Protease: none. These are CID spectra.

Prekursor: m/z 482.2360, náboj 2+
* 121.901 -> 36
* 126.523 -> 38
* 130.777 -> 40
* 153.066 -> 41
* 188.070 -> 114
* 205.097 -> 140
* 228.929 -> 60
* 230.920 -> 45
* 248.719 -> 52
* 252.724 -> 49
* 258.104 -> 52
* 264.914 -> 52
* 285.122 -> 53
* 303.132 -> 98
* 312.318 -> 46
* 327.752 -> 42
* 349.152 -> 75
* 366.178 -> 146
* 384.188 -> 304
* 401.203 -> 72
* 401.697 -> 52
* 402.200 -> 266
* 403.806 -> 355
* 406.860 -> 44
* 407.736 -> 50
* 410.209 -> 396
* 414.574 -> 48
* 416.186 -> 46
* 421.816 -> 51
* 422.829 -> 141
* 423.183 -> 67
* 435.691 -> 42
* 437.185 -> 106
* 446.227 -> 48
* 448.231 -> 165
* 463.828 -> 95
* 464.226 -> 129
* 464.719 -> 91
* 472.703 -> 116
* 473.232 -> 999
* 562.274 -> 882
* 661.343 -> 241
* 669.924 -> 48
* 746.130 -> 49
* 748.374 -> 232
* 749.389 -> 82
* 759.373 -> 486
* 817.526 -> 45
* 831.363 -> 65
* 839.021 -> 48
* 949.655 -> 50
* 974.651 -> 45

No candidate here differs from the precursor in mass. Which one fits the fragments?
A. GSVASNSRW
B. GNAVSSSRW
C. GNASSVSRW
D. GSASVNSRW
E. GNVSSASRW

Answer: D (GSASVNSRW). Matched b and y ion counts: 6 for A, 3 for B, 3 for C, 9 for D and 3 for E.

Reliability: 0.99
Fragment matches:
ion	m/z
y1	205.10
b4-H2O	285.12
b4	303.13
y6-NH3(2+)	366.18
b5-H2O	384.19
y7-H2O(2+)	401.20
y7-NH3(2+)	401.70
b5	402.20
y7(2+)	410.21
y3	448.23
precursor-H2O(2+)	473.23
y4	562.27
y5	661.34
y6	748.37
b8	759.37